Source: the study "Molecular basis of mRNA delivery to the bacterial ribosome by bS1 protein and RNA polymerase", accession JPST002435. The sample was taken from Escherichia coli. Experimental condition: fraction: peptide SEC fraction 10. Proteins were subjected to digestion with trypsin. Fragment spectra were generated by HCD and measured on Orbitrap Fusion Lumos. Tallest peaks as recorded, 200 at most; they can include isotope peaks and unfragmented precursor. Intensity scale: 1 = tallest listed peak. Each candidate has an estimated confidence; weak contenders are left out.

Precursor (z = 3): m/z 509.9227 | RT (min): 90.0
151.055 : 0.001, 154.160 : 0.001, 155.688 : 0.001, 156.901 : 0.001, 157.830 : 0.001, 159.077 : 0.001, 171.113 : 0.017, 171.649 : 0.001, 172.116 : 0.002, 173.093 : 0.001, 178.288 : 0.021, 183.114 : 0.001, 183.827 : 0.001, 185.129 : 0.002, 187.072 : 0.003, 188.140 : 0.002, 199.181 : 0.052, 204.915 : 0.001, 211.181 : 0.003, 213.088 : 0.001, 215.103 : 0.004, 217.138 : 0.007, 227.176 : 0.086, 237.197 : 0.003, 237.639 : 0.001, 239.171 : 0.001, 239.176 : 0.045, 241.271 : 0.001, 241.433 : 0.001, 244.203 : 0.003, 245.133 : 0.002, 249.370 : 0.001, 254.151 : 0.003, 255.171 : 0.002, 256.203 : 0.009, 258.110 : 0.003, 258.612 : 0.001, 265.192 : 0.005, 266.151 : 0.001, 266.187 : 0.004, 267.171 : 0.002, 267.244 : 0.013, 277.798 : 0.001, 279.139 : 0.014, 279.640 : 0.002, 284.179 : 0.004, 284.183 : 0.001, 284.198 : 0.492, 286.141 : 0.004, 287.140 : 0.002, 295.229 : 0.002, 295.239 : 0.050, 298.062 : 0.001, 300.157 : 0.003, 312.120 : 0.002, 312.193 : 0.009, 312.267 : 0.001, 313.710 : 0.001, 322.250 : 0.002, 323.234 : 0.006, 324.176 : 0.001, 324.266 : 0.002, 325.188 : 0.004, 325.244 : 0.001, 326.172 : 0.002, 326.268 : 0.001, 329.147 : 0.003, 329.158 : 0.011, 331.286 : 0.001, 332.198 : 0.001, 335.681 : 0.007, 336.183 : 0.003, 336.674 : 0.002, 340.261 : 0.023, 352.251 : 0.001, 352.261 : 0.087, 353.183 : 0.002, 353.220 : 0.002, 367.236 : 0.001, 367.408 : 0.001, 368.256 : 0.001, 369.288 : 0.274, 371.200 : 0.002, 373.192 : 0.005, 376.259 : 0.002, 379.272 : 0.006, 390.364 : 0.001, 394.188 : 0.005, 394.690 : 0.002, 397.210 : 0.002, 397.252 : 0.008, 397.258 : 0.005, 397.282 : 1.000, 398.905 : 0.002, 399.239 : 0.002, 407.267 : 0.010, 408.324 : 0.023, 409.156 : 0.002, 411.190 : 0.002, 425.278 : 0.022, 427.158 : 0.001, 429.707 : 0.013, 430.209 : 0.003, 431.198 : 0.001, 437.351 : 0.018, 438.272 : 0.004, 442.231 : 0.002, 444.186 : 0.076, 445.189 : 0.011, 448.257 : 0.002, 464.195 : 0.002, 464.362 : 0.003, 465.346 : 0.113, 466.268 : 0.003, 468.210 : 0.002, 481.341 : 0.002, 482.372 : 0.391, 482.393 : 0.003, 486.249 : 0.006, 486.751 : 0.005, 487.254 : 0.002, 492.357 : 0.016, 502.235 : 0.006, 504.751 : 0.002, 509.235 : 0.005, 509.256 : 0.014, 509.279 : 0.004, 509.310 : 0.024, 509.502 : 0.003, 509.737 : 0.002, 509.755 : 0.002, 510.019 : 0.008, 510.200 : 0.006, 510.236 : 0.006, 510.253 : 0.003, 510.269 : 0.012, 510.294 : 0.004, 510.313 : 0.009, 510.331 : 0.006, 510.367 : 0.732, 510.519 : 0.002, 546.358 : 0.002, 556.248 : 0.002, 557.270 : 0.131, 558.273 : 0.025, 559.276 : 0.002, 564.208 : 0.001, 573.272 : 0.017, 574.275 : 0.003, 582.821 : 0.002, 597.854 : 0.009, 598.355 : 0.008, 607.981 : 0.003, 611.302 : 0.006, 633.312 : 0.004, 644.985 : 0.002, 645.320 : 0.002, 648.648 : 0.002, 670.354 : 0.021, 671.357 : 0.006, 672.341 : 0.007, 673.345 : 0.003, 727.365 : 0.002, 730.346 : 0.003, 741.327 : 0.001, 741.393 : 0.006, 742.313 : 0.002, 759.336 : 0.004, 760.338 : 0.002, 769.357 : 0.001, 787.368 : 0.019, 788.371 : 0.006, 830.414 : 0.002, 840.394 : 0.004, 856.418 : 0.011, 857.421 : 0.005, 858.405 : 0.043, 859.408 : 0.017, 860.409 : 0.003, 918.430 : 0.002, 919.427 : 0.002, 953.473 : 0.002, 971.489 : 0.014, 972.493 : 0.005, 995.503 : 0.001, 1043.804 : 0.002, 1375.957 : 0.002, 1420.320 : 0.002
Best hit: MLQEAVDALLDN[-17.0265]GR (prob. 35%)
Peak assignments: 217.138 -> a2, 245.133 -> b2, 279.139 -> y5^2, 279.640 -> y5^2+i, 329.158 -> y3, 335.681 -> y6^2, 336.183 -> y6^2+i, 371.200 -> y7^2, 373.192 -> b3, 427.158 -> y4-NH3, 444.186 -> y4, 445.189 -> y4+i, 502.235 -> b4, 556.248 -> b5-NH3, 557.270 -> y5, 558.273 -> y5+i, 559.276 -> y5+2i, 573.272 -> b5, 574.275 -> b5+i, 633.312 -> y12-H2O^2, 670.354 -> y6, 671.357 -> y6+i, 672.341 -> b6, 673.345 -> b6+i, 741.393 -> y7, 769.357 -> b7-H2O, 787.368 -> b7, 788.371 -> b7+i, 830.414 -> a8, 840.394 -> b8-H2O, 856.418 -> y8, 857.421 -> y8+i, 858.405 -> b8, 859.408 -> b8+i, 860.409 -> b8+2i, 953.473 -> b9-H2O, 971.489 -> b9, 972.493 -> b9+i